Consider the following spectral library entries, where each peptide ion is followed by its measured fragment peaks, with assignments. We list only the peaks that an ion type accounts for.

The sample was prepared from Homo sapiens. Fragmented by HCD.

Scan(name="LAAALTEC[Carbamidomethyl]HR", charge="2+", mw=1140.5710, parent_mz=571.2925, mzs=[84.045, 86.097, 102.056, 110.072, 115.087, 143.082, 157.133, 175.119, 185.128, 187.144, 214.118, 215.140, 256.165, 299.208, 312.177, 327.203, 351.653, 408.193, 434.710, 440.284, 443.714, 470.226, 472.210, 479.234, 514.753, 601.251, 702.298, 797.367, 815.381, 886.420, 939.441, 957.458, 1028.493], intensities=[3, 100, 4, 23, 11, 14, 55, 24, 77, 18, 17, 3, 60, 15, 7, 26, 10, 13, 4, 3, 18, 3, 16, 24, 14, 24, 96, 3, 64, 40, 9, 42, 11], ion=["imm E-H2O", "imm L/I", "imm E", "imm H", "AA-CO internal", "AA internal", "a2", "y1", "b2", "LT-CO internal", "AAA internal", "LT internal", "b3", "a4", "y2", "b4", "y5 2+", "y6 2+", "y7-H2O 2+", "b5", "y7 2+", "y8-H2O 2+", "y3", "y8 2+", "y9 2+", "y4", "y5", "y6-H2O", "y6", "y7", "y8-H2O", "y8", "y9"])
Match confidence: secure, 99%

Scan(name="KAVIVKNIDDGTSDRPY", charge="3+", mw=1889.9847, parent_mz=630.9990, mzs=[101.106, 172.144, 182.081, 200.139, 284.197, 299.207, 435.236, 511.361, 637.287, 639.457, 738.342, 753.506, 795.365, 910.394, 1025.412, 1138.515, 1252.530, 1380.649], intensities=[18, 9, 10, 33, 18, 23, 14, 20, 39, 14, 14, 11, 59, 41, 100, 31, 51, 21], ion=["a1", "a2", "y1", "b2", "AVI internal", "b3", "y3", "b5", "y5", "b6", "y6", "b7", "y7", "y8", "y9", "y10", "y11", "y12"])
Match confidence: secure, 99%